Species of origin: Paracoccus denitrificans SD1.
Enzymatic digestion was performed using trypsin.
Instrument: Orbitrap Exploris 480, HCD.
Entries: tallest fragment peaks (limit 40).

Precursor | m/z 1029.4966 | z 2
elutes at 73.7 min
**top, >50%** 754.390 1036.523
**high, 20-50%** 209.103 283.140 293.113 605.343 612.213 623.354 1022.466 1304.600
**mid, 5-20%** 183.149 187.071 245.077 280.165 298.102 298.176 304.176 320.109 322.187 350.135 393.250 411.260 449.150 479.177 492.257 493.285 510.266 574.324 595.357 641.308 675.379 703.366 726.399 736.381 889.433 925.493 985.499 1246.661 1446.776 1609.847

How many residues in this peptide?
It contains 19 residues.

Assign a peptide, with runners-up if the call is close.
* HAISTIMPGQPISLYEGED (secure)

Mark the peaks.
int. EG 187.07, b2 209.10, y2-H2O 245.08, int. PIS-H2O 280.17, int. PGQ 283.14, int. YE 293.11, int. PIS 298.18, b3-H2O 304.18, y3 320.11, b3 322.19, int. YEG 350.14, int. PISL 411.26, y4 449.15, int. YEGE 479.18, b5-H2O 492.26, b5 510.27, int. PISLY 574.32, a6 595.36, b6-H2O 605.34, y5 612.21, b6 623.35, int. PISLYE 703.37, a7 726.40, b7-H2O 736.38, b7 754.39, y9 1022.47, b10 1036.52, b12 1246.66, y12 1304.60, b14 1446.78, b15 1609.85

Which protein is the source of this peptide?
RNA-binding protein Hfq (hfq, A1B9J4), residues 59 to 77.

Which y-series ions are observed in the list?
y3, y4, y5, y9 and y12.

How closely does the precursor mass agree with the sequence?
From the calculated m/z, 1029.4961, an error of +0.5 ppm follows.